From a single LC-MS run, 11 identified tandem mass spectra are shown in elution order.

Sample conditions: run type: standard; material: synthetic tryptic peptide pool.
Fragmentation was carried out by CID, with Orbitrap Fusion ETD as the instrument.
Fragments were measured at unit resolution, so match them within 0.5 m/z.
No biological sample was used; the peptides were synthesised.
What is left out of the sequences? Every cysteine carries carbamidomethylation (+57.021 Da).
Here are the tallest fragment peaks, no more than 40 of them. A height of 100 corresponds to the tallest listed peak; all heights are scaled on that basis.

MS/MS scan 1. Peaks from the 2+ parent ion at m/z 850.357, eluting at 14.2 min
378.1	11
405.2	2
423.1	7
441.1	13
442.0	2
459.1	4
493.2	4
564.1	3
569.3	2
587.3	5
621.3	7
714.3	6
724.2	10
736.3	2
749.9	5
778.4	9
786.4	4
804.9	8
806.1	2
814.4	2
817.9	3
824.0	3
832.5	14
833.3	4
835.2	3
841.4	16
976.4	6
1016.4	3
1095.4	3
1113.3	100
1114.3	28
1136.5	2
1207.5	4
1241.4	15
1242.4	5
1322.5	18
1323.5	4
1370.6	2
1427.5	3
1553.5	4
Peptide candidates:
- GSGAGEKPYECADCAK, 0.99
Molecular formula: C68H106N20O27S2; Calculated mass: 1698.6978 Da; Explained intensity: 85%; Neutral mass: 1698.699 Da; Residues the ladder does not order: G1-S2, Y9-E10, C14-A15
Explained peaks:
378.1	11	y3+
405.2	2	n/a
423.1	7	n/a
441.1	13	b6-H2O+
442.0	2	b6-H2O+ M+1
459.1	4	b6+
493.2	4	y4+
564.1	3	y5+
569.3	2	b7-H2O+
587.3	5	b7+
621.3	7	y10++
714.3	6	y12++
724.2	10	y6+
736.3	2	n/a
749.9	5	y13++
778.4	9	y14++
786.4	4	n/a
804.9	8	n/a
806.1	2	n/a
814.4	2	n/a
817.9	3	n/a
824.0	3	n/a
832.5	14	n/a
833.3	4	n/a
835.2	3	y7-H2O+
841.4	16	precursor-H2O++
976.4	6	b10+
1016.4	3	y8+
1095.4	3	y9-H2O+
1113.3	100	y9+
1114.3	28	y9+ M+1
1136.5	2	b11+
1207.5	4	b12+
1241.4	15	y10+
1242.4	5	y10+ M+1
1322.5	18	b13+
1323.5	4	b13+ M+1
1370.6	2	y11+
1427.5	3	y12+
1553.5	4	b15+

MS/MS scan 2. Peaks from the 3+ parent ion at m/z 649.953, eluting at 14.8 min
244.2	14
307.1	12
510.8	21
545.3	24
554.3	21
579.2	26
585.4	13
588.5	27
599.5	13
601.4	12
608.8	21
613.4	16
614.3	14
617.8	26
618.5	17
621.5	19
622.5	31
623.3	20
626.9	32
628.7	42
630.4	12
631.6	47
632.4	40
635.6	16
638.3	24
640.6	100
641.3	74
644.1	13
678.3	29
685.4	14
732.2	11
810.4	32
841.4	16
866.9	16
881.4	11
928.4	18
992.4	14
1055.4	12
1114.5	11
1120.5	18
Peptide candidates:
- TNIHEHCQSYVEM(ox)QR, 0.99
Molecular formula: C79H122N26O28S2; Calculated mass: 1946.8363 Da; Explained intensity: 33%; Neutral mass: 1946.837 Da; Residues the ladder does not order: T1-N2, H4-H6, C7-Q8, E12-R15
Explained peaks:
244.2	14	n/a
307.1	12	n/a
510.8	21	b8++
545.3	24	b9-H2O++
554.3	21	b9++
579.2	26	y4+
585.4	13	n/a
588.5	27	n/a
599.5	13	n/a
601.4	12	n/a
608.8	21	y9++
613.4	16	n/a
614.3	14	n/a
617.8	26	n/a
618.5	17	n/a
621.5	19	n/a
622.5	31	n/a
623.3	20	n/a
626.9	32	b10-H2O++
628.7	42	n/a
630.4	12	n/a
631.6	47	n/a
632.4	40	n/a
635.6	16	b10++
638.3	24	n/a
640.6	100	n/a
641.3	74	n/a
644.1	13	precursor-H2O+++
678.3	29	y5+
685.4	14	b11++
732.2	11	b6+
810.4	32	y12++
841.4	16	y6+
866.9	16	y13++
881.4	11	n/a
928.4	18	y7+
992.4	14	n/a
1055.4	12	n/a
1114.5	11	n/a
1120.5	18	n/a

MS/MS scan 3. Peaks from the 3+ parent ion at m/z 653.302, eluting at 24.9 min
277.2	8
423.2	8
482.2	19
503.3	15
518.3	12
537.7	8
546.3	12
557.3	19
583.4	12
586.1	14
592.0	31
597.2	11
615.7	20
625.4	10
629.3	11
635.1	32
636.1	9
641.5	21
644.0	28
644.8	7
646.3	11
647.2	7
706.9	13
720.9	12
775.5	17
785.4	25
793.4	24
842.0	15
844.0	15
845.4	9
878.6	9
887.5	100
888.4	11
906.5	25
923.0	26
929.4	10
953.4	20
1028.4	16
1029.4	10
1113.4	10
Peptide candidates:
- LASHHIGECCFQEIEK, 0.99
Molecular formula: C83H128N24O27S2; Calculated mass: 1956.8822 Da; Explained intensity: 71%; Neutral mass: 1956.884 Da; Residues the ladder does not order: I6-E8
Explained peaks:
277.2	8	n/a
423.2	8	b8++
482.2	19	n/a
503.3	15	b9++
518.3	12	y4+
537.7	8	n/a
546.3	12	b5+
557.3	19	y8++
583.4	12	b10++
586.1	14	n/a
592.0	31	y14+++
597.2	11	n/a
615.7	20	y15+++
625.4	10	n/a
629.3	11	y5-NH3+
635.1	32	n/a
636.1	9	n/a
641.5	21	y10-H2O++ or b6-H2O+
644.0	28	n/a
644.8	7	n/a
646.3	11	y5+
647.2	7	n/a
706.9	13	y11++
720.9	12	b12++
775.5	17	y12++ or y6-H2O+
785.4	25	b13++
793.4	24	y6+
842.0	15	b14++
844.0	15	y13++
845.4	9	b8+
878.6	9	y14-H2O++
887.5	100	y14++
888.4	11	n/a
906.5	25	b15++
923.0	26	y15++
929.4	10	n/a
953.4	20	y7+
1028.4	16	n/a
1029.4	10	n/a
1113.4	10	y8+

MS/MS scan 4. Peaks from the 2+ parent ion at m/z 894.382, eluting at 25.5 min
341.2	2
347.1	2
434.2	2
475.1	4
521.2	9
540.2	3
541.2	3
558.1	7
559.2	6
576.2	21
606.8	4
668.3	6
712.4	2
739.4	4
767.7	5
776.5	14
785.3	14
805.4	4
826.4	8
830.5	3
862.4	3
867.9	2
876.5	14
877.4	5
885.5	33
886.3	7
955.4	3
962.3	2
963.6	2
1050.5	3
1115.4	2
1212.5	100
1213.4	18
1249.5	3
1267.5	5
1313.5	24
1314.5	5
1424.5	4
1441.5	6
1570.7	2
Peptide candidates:
- SMQQTPCESAFSSEAK, 0.99
Molecular formula: C72H114N20O29S2; Calculated mass: 1786.7502 Da; Explained intensity: 78%; Neutral mass: 1786.749 Da; Residues the ladder does not order: S1-M2, S13-E14, A15-K16
Explained peaks:
341.2	2	n/a
347.1	2	n/a
434.2	2	y4+
475.1	4	b4+
521.2	9	y5+
540.2	3	n/a
541.2	3	n/a
558.1	7	n/a
559.2	6	n/a
576.2	21	b5+
606.8	4	y11++
668.3	6	y6+
712.4	2	n/a
739.4	4	y7+
767.7	5	n/a
776.5	14	y14-H2O++
785.3	14	y14++
805.4	4	a7+
826.4	8	y8+
830.5	3	n/a
862.4	3	n/a
867.9	2	n/a
876.5	14	n/a
877.4	5	n/a
885.5	33	precursor-H2O++
886.3	7	n/a
955.4	3	y9+
962.3	2	b8+
963.6	2	n/a
1050.5	3	n/a
1115.4	2	y10+
1212.5	100	y11+
1213.4	18	y11+ M+1
1249.5	3	b11-H2O+
1267.5	5	b11+
1313.5	24	y12+
1314.5	5	y12+ M+1
1424.5	4	n/a
1441.5	6	n/a
1570.7	2	b14+

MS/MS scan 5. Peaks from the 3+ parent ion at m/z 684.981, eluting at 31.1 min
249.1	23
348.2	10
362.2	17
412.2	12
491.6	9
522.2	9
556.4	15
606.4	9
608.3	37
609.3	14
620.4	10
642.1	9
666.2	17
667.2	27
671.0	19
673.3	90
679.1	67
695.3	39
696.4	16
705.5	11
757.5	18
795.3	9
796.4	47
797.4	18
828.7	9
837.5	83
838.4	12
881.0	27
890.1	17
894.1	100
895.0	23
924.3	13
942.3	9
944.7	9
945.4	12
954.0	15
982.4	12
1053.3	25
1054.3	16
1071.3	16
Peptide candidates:
- EHICCLEEWTSPVHQK, 0.99
Molecular formula: C88H133N25O28S2; Calculated mass: 2051.9193 Da; Explained intensity: 74%; Neutral mass: 2051.921 Da; Residues the ladder does not order: C5-E7, P12-V13, Q15-K16
Explained peaks:
249.1	23	b2-H2O+
348.2	10	y6++
362.2	17	b3-H2O+
412.2	12	y3+
491.6	9	y8++
522.2	9	b4-H2O+
556.4	15	y9++
606.4	9	n/a
608.3	37	y5+
609.3	14	y5+ M+1
620.4	10	n/a
642.1	9	y15+++
666.2	17	n/a
667.2	27	n/a
671.0	19	b10-H2O++
673.3	90	n/a
679.1	67	precursor-H2O+++
695.3	39	y6+
696.4	16	y6+ M+1
705.5	11	n/a
757.5	18	y12++
795.3	9	b6-H2O+
796.4	47	y7+
797.4	18	y7+ M+1
828.7	9	n/a
837.5	83	y13++
838.4	12	n/a
881.0	27	b14-H2O++
890.1	17	b14++
894.1	100	y14++
895.0	23	n/a
924.3	13	b7-H2O+
942.3	9	b7+
944.7	9	n/a
945.4	12	n/a
954.0	15	n/a
982.4	12	y8+
1053.3	25	b8-H2O+
1054.3	16	b8-H2O+ M+1
1071.3	16	b8+

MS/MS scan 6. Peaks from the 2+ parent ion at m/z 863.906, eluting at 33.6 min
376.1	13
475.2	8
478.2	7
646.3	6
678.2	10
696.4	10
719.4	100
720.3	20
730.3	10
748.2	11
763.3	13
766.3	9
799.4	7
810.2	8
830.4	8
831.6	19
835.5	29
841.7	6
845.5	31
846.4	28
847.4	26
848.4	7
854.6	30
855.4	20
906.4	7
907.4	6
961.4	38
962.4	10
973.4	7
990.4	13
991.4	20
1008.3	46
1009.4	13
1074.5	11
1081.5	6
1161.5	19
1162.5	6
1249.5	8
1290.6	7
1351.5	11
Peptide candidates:
- DGYTESLNQPFVNSR, 0.99
Molecular formula: C74H111N21O27; Calculated mass: 1725.7958 Da; Explained intensity: 67%; Neutral mass: 1725.797 Da; Residues the ladder does not order: D1-Y3, P10-F11, N13-R15
Explained peaks:
376.1	13	y3+
475.2	8	y4+
478.2	7	n/a
646.3	6	y11++
678.2	10	n/a
696.4	10	y12++
719.4	100	y6+
720.3	20	y6+ M+1
730.3	10	n/a
748.2	11	b7-H2O+
763.3	13	n/a
766.3	9	b7+
799.4	7	n/a
810.2	8	n/a
830.4	8	y7-NH3+
831.6	19	n/a
835.5	29	n/a
841.7	6	n/a
845.5	31	n/a
846.4	28	n/a
847.4	26	y7+
848.4	7	y7+ M+1
854.6	30	precursor-H2O++
855.4	20	n/a
906.4	7	n/a
907.4	6	n/a
961.4	38	y8+
962.4	10	y8+ M+1
973.4	7	n/a
990.4	13	b9-H2O+
991.4	20	b9-NH3+
1008.3	46	b9+
1009.4	13	b9+ M+1
1074.5	11	y9+
1081.5	6	n/a
1161.5	19	y10+
1162.5	6	y10+ M+1
1249.5	8	n/a
1290.6	7	y11+
1351.5	11	b12+

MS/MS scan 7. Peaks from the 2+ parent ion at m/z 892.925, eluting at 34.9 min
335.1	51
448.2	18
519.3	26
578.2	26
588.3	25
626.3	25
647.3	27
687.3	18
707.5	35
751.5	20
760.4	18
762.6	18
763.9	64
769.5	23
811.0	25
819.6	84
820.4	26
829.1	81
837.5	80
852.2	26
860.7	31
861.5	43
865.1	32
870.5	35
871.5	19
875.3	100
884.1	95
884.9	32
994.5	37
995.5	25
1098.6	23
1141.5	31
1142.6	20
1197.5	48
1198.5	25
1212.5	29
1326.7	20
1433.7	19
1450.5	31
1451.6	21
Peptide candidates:
- EELSNAM(ox)SM(ox)IQAITSK, 0.99
Molecular formula: C72H125N19O29S2; Calculated mass: 1783.8332 Da; Explained intensity: 40%; Neutral mass: 1783.835 Da; Residues the ladder does not order: S8-M9, T14-K16
Explained peaks:
335.1	51	y3+
448.2	18	y4+
519.3	26	y5+
578.2	26	n/a
588.3	25	n/a
626.3	25	b6-H2O+
647.3	27	y6+
687.3	18	n/a
707.5	35	y13++
751.5	20	n/a
760.4	18	y7+
762.6	18	n/a
763.9	64	y14++
769.5	23	n/a
811.0	25	n/a
819.6	84	n/a
820.4	26	n/a
829.1	81	n/a
837.5	80	n/a
852.2	26	n/a
860.7	31	n/a
861.5	43	n/a
865.1	32	n/a
870.5	35	n/a
871.5	19	n/a
875.3	100	n/a
884.1	95	precursor-H2O++
884.9	32	n/a
994.5	37	y9+
995.5	25	y9+ M+1
1098.6	23	n/a
1141.5	31	y10+
1142.6	20	y10+ M+1
1197.5	48	n/a
1198.5	25	n/a
1212.5	29	y11+
1326.7	20	y12+
1433.7	19	n/a
1450.5	31	b13+
1451.6	21	b13+ M+1

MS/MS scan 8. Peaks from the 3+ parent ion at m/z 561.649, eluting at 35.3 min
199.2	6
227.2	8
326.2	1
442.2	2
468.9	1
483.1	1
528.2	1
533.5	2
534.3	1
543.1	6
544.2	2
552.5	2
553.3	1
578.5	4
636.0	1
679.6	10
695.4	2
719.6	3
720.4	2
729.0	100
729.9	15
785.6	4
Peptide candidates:
- IIVSDLHSVGEISSVK, 0.90
Molecular formula: C74H127N19O25; Calculated mass: 1681.9251 Da; Explained intensity: 75%; Neutral mass: 1681.925 Da; Residues the ladder does not order: S4-D5, L6-K16
Explained peaks:
199.2	6	a2+
227.2	8	b2+
326.2	1	n/a
442.2	2	n/a
468.9	1	n/a
483.1	1	n/a
528.2	1	n/a
533.5	2	n/a
534.3	1	n/a
543.1	6	n/a
544.2	2	n/a
552.5	2	n/a
553.3	1	n/a
578.5	4	y11++
636.0	1	n/a
679.6	10	y13++
695.4	2	n/a
719.6	3	n/a
720.4	2	n/a
729.0	100	y14++
729.9	15	n/a
785.6	4	y15++

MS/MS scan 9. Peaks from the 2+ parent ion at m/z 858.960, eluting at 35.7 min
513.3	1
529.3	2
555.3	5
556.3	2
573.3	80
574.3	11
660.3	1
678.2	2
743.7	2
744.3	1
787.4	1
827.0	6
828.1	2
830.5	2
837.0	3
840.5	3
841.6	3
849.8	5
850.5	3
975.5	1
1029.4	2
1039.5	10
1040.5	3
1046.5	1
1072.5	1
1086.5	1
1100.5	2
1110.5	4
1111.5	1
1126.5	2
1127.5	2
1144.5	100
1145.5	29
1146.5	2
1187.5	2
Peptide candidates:
- GGTGTRTWLVDPTLSR, 0.90
Molecular formula: C74H121N23O24; Calculated mass: 1715.8955 Da; Explained intensity: 79%; Neutral mass: 1715.905 Da; Residues the ladder does not order: G2-V10, P12-R16
Explained peaks:
513.3	1	n/a
529.3	2	n/a
555.3	5	y5-H2O+
556.3	2	n/a
573.3	80	y5+
574.3	11	y5+ M+1
660.3	1	n/a
678.2	2	n/a
743.7	2	n/a
744.3	1	n/a
787.4	1	n/a
827.0	6	n/a
828.1	2	n/a
830.5	2	y15++
837.0	3	n/a
840.5	3	n/a
841.6	3	n/a
849.8	5	precursor-H2O++
850.5	3	n/a
975.5	1	n/a
1029.4	2	b10+
1039.5	10	n/a
1040.5	3	n/a
1046.5	1	n/a
1072.5	1	n/a
1086.5	1	n/a
1100.5	2	n/a
1110.5	4	n/a
1111.5	1	n/a
1126.5	2	n/a
1127.5	2	b11-NH3+
1144.5	100	b11+
1145.5	29	b11+ M+1
1146.5	2	n/a
1187.5	2	n/a

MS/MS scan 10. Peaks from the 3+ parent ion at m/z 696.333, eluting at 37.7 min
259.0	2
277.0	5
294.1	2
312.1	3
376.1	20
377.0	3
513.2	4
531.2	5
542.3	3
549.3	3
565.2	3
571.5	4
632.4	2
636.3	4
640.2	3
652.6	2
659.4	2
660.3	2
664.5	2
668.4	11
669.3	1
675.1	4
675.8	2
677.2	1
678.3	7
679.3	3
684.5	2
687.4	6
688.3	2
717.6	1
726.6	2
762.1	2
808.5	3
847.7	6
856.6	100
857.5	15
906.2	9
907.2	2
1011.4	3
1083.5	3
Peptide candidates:
- M(ox)EVPPATKFGETFAFENR, 0.90
Molecular formula: C94H139N23O29S; Calculated mass: 2085.9830 Da; Explained intensity: 58%; Neutral mass: 2085.977 Da; Residues the ladder does not order: M1-E2, P4-F13, F15-R18
Explained peaks:
259.0	2	n/a
277.0	5	b2+
294.1	2	n/a
312.1	3	n/a
376.1	20	b3+
377.0	3	b3+ M+1
513.2	4	n/a
531.2	5	n/a
542.3	3	n/a
549.3	3	n/a
565.2	3	y4+
571.5	4	n/a
632.4	2	n/a
636.3	4	y5+
640.2	3	n/a
652.6	2	n/a
659.4	2	n/a
660.3	2	n/a
664.5	2	y11-H2O++
668.4	11	n/a
669.3	1	n/a
675.1	4	n/a
675.8	2	n/a
677.2	1	n/a
678.3	7	n/a
679.3	3	n/a
684.5	2	n/a
687.4	6	n/a
688.3	2	n/a
717.6	1	n/a
726.6	2	b13++
762.1	2	b14++
808.5	3	n/a
847.7	6	n/a
856.6	100	y15++
857.5	15	n/a
906.2	9	y16++
907.2	2	n/a
1011.4	3	n/a
1083.5	3	n/a

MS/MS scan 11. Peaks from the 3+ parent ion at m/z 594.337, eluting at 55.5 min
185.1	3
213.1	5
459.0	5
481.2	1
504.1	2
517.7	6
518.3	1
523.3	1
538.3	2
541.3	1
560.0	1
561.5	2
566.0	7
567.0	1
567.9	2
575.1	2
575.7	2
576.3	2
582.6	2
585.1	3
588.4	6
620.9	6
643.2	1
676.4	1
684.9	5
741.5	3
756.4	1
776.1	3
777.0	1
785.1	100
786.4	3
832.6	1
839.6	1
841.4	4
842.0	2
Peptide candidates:
- VLSLQGLSNILFHPDK, 0.90
Molecular formula: C82H133N21O23; Calculated mass: 1779.9883 Da; Explained intensity: 71%; Neutral mass: 1779.989 Da; Residues the ladder does not order: G6-K16
Explained peaks:
185.1	3	a2+
213.1	5	b2+
459.0	5	n/a
481.2	1	n/a
504.1	2	n/a
517.7	6	n/a
518.3	1	n/a
523.3	1	n/a
538.3	2	n/a
541.3	1	n/a
560.0	1	n/a
561.5	2	n/a
566.0	7	n/a
567.0	1	n/a
567.9	2	n/a
575.1	2	n/a
575.7	2	n/a
576.3	2	n/a
582.6	2	n/a
585.1	3	n/a
588.4	6	precursor-H2O+++
620.9	6	y11++
643.2	1	n/a
676.4	1	n/a
684.9	5	y12++
741.5	3	y13++
756.4	1	n/a
776.1	3	y14-H2O++
777.0	1	n/a
785.1	100	y14++
786.4	3	n/a
832.6	1	n/a
839.6	1	n/a
841.4	4	y15++
842.0	2	n/a